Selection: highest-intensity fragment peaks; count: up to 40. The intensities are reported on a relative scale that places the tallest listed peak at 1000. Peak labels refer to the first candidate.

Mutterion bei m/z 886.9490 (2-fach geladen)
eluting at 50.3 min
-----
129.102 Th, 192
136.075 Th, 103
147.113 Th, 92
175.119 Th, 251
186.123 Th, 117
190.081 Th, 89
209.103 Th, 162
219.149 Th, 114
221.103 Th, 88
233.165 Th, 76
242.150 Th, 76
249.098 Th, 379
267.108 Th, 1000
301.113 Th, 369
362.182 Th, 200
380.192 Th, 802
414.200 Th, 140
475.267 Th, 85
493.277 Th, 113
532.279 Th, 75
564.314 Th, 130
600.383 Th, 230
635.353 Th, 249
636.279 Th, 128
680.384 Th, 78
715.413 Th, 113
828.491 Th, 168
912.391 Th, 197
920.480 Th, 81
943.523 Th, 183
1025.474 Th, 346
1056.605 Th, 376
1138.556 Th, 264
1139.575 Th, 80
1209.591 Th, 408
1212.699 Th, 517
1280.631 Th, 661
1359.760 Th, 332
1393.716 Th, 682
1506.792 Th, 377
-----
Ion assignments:
  175.119 y(1)
  636.279 y(5)
  912.391 y(7)
  1025.474 y(8)
  1138.556 y(9)
  1209.591 y(10)
  1280.631 y(11)
  1393.716 y(12)
  1506.792 y(13)
  267.108 b(2)
  380.192 b(3)
  493.277 b(4)
  564.314 b(5)
  635.353 b(6)
  249.098 b(2)-H2O
  362.182 b(3)-H2O
  475.267 b(4)-H2O
First choice: EHIIAAILFENTMDR
How sure: good
Next best: none in contention
Theoretical neutral mass: 1771.8927 Da | Matched intensity: 62% | Cleavages seen: 9 of 14 | Source protein: fructose-bisphosphate aldolase (HMP0721_2278, E6MJU3) | Position in protein: 66-80 | Precursor neutral mass: 1771.883 Da | Residues the ladder does not order: E1-H2, F9-E10, N11-D14

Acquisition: Organisms in this study: Anaerostipes caccae and Pseudoramibacter alactolyticus. The sample: material: cells; time: mid-exponential phase. Digested with trypsin. The instrument in this experiment was Q Exactive; ions were fragmented by HCD.